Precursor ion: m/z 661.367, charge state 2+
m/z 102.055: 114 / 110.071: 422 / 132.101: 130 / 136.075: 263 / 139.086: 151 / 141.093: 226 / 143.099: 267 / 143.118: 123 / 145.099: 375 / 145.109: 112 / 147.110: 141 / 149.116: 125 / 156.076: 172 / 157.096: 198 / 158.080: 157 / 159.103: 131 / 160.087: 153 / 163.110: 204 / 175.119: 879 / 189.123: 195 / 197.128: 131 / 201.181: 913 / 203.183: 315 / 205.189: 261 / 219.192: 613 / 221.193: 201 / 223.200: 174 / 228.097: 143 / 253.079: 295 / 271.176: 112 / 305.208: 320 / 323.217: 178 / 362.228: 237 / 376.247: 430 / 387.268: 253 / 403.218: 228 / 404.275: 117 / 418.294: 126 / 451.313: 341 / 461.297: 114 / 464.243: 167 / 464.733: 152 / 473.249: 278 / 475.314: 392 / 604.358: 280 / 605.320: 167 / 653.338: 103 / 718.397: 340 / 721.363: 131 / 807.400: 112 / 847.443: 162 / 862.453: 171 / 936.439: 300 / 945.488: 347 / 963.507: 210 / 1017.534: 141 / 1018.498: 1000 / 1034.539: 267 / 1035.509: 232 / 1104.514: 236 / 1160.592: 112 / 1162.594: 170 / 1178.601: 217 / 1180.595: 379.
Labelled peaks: 102.055 imm. E; 132.101 y1; 189.123 y2; 305.208 intact tag; 376.247 b1; 475.314 b2; 604.358 b3; 718.397 b4; 862.453 b6; 945.488 b7-H2O; 963.507 b7; 1017.534 b8-NH3; 1034.539 b8
Matches: {"[iTRAQ8plex]-AVENSGTAVGL": "firm"}
PTMs: an iTRAQ 8-plex tag on the N-terminus
Formula: C49[13C]7H96N15[15N]O20
Share of listed intensity explained: 21%
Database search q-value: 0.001
Protein match: Proteasome subunit alpha type (C7M84_000047, A0A3R7SYE8)
Residues the ladder does not order: S5-G6

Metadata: The sample was taken from Penaeus vannamei. Experimental condition: material: hepatopancreas; treatment: white spot syndrome virus infection; time: 12 h post infection. Enzymatic digestion was performed using trypsin. Mass spectrometer: Q Exactive HF.